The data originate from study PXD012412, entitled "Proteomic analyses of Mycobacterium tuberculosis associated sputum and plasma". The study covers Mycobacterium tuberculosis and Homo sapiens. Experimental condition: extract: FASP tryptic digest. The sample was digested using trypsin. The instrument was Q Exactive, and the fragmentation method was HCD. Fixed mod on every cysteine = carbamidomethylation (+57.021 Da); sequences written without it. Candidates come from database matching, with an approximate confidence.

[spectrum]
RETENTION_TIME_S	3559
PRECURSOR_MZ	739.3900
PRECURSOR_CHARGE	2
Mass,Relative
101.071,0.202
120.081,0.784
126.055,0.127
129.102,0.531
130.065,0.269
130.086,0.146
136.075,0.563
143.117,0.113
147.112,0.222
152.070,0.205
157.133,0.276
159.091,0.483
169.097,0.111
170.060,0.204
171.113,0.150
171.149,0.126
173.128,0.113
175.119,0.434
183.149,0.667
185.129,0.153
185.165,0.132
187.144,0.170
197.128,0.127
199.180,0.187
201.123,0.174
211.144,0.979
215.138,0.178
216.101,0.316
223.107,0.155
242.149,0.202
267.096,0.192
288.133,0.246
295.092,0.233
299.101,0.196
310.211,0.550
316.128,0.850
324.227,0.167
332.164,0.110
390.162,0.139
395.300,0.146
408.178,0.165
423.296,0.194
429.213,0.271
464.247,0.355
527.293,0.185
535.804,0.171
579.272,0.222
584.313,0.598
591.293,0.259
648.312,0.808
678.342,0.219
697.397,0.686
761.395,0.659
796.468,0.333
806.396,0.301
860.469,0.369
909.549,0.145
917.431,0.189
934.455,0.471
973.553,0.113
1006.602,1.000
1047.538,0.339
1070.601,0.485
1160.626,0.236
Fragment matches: no assignments
Candidates: unidentified